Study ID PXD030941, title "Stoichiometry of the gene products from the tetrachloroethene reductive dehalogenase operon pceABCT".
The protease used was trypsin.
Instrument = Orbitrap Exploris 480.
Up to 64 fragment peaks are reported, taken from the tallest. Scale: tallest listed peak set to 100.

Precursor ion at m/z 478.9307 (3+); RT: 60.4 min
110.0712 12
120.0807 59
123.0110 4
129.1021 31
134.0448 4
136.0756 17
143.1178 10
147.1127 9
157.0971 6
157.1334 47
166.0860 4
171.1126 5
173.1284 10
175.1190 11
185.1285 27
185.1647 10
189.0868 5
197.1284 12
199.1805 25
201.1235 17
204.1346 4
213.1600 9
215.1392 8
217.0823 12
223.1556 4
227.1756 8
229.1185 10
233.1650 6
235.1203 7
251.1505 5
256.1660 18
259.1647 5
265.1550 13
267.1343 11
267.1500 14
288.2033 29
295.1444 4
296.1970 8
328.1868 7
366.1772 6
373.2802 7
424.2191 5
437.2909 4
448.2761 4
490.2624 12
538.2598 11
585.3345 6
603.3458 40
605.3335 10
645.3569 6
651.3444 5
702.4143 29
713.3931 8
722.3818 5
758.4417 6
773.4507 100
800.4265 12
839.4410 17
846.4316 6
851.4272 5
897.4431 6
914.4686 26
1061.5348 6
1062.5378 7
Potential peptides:
1. LLFFNSGAHLTSK	99%
PTMs: none
Chemical formula: C67H103N17O18
Calculated monoisotopic mass: 1433.7667 Da
Mass error: +2.5 ppm
Precursor neutral mass: 1433.770 Da
Order not fixed by the main ion series: G7-A8, L10-S12
Explained peaks: 110.0712 -> Imm-H | 120.0807 -> Imm-F | 129.1021 -> y1-H2O | 147.1127 -> y1 | 199.1805 -> a2 | 227.1756 -> b2 | 448.2761 -> y4 | 585.3345 -> y5 | 713.3931 -> y7 | 722.3818 -> b6 | 800.4265 -> y8 | 897.4431 -> y9-NH3 | 914.4686 -> y9 | 1061.5348 -> y10 | 1062.5378 -> y10 13C
Likely co-fragmented peptide: AIAVLSDLR, charge 2, m/z 479.29; its peaks: 175.1190 -> y1 | 185.1285 -> b2 | 256.1660 -> b3 | 288.2033 -> y2 | 490.2624 -> y4 | 603.3458 -> y5 | 702.4143 -> y6 | 773.4507 -> y7